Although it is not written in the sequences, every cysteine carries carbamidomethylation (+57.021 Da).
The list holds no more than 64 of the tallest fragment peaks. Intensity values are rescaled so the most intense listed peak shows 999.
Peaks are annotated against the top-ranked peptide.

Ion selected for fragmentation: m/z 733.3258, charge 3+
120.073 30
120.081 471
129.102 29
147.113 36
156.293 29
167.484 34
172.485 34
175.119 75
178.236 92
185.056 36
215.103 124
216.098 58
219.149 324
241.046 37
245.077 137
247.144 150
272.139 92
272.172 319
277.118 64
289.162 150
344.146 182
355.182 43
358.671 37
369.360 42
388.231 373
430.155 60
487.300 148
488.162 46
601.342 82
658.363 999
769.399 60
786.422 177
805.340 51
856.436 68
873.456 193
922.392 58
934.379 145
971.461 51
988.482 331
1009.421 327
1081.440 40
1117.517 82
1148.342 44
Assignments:
658.363 y6
120.081 F immonium
388.231 y3
988.482 y9
219.149 a2
873.456 y8
786.422 y7
247.144 b2
289.162 y2
487.300 y4
934.379 b8
245.077 internal DE
272.139 y2-NH3
1117.517 y10
601.342 y5
175.119 y1
277.118 internal EF
430.155 internal AEND
769.399 y7-NH3
216.098 internal SQ
805.340 b7
971.461 y9-NH3
488.162 internal ENDE
1081.440 b9
Suggested sequence: FVAENDEEFEDSQGNVVNR
Confidence in the match: very strong
Modified residues: none
Theoretical neutral mass: 2196.9560 Da
Error: -0.2 ppm
Precursor neutral mass: 2196.956 Da

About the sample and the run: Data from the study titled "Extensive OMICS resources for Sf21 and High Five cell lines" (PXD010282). Species listed for the study: Spodoptera frugiperda and Trichoplusia ni. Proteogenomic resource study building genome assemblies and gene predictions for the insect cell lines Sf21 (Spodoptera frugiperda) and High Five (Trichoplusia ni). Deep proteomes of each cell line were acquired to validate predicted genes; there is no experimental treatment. Conditions of this sample: strain: High Five; material: cells; extract: tryptic peptides, high pH reversed-phase prefractionated; method: MaxQuant Andromeda peak list, HCD FTMS. Digestion protease: trypsin. Where isotope peaks gave a fragment's charge, it was converted to its singly charged m/z.